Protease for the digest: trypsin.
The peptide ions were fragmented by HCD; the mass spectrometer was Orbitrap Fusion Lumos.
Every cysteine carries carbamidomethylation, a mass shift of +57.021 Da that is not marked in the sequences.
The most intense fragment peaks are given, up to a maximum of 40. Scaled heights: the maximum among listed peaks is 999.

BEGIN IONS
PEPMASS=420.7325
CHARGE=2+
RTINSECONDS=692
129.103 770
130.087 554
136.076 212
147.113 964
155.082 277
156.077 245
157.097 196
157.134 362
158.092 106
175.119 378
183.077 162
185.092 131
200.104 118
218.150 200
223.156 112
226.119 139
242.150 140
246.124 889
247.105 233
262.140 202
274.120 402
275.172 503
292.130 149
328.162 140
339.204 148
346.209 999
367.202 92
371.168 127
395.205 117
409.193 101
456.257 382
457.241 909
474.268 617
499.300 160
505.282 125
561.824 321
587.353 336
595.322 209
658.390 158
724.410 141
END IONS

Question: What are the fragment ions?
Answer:
147.113 y1
218.150 y2
275.172 y3
346.209 y4
474.268 y5
587.353 y6
658.390 y7
183.077 b2
367.202 b4
129.103 y1-H2O
130.087 y1-NH3
457.241 y5-NH3
155.082 a2
226.119 a3
339.204 a4
200.104 internal-QA
242.150 internal-LQ
328.162 internal-QAGA

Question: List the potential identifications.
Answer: (pyro)-QAALQAGAK (firm)

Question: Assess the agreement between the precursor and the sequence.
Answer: A theoretical m/z of 420.7323 puts the error at +0.4 ppm.

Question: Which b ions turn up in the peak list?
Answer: b2 and b4.

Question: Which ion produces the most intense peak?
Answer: The annotation at m/z 346.209 is y4, which stands for the last 4 residues (AGAK), charge 1+.

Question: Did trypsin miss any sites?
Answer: No missed sites.